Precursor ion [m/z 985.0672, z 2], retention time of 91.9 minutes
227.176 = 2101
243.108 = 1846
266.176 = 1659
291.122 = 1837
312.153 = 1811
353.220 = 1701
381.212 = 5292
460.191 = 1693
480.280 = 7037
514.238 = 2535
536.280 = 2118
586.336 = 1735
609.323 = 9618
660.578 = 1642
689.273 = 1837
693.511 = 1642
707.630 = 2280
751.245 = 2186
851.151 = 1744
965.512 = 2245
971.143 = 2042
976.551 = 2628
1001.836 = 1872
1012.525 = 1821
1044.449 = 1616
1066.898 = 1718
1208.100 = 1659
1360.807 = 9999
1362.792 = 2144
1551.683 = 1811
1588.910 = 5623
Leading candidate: SPPVVEPIATLLEYLLSK
Reliability: 0.60
Runners-up: none of these (confidence 0.40)
Neutral mass: 1968.120 Da
Marked peaks: LL internal at 227.176; b4 at 381.212; b5 at 480.280; b6 at 609.323; precursor-NH3(2+) at 976.551; y12 at 1360.807; y14 at 1588.910

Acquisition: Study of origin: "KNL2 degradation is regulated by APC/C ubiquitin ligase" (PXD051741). Taxon: Arabidopsis thaliana. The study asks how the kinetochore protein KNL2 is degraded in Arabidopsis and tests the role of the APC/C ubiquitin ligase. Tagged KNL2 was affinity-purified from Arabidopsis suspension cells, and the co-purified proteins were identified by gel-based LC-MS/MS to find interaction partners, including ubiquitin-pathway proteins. Experimental condition: extract: IgG bead affinity purification, in-gel tryptic digest. Cleavage enzyme: trypsin. Acquisition instrument: maXis.